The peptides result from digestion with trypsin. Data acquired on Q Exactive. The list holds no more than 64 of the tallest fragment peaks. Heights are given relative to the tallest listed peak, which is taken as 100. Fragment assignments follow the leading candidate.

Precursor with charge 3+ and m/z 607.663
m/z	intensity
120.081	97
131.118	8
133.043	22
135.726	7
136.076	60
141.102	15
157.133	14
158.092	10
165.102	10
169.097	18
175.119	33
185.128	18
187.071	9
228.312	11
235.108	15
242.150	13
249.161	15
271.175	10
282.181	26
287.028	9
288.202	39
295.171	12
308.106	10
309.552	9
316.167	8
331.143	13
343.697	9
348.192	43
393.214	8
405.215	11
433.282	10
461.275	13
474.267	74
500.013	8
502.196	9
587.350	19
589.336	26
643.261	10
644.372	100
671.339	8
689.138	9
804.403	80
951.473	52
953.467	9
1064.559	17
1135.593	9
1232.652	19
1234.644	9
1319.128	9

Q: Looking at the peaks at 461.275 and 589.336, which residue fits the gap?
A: A residue mass of 128.059, that of glutamine (Q), matches the observed gap of 128.061.

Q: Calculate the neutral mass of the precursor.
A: The m/z less the proton mass (1.00728), all multiplied by 3, is 1819.967 Da.

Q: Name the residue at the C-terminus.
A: R = arginine.

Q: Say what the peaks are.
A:
| m/z | ion |
|---|---|
| 644.372 | y6 |
| 120.081 | immonium F |
| 804.403 | y7 |
| 474.267 | y4 |
| 136.076 | immonium Y |
| 951.473 | y8 |
| 348.192 | b3 |
| 288.202 | y2 |
| 175.119 | y1 |
| 589.336 | b5 |
| 282.181 | internal-PAL |
| 133.043 | immonium C(cam) |
| 587.350 | y5 |
| 1232.652 | y11 |
| 185.128 | b2 |
| 169.097 | internal-PA |
| 1064.559 | y9 |
| 235.108 | internal-AY |
| 141.102 | internal-PA-CO |
| 157.133 | a2 |
| 242.150 | internal-LQ |
| 461.275 | b4 |
| 331.143 | internal-C[+57.0215]GL |
| 405.215 | internal-YLQ |
| 433.282 | a4 |
| 308.106 | internal-FC[+57.0215] |
| 271.175 | y2-NH3 |
| 158.092 | y1-NH3 |
| 187.071 | internal-GE |
| 1135.593 | y10 |

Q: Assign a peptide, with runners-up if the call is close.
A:
  LAYLQPALFC[+57.0215]GLGELR (99%)

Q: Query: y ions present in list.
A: y1, y2, y4, y5, y6, y7, y8, y9, y10 and y11.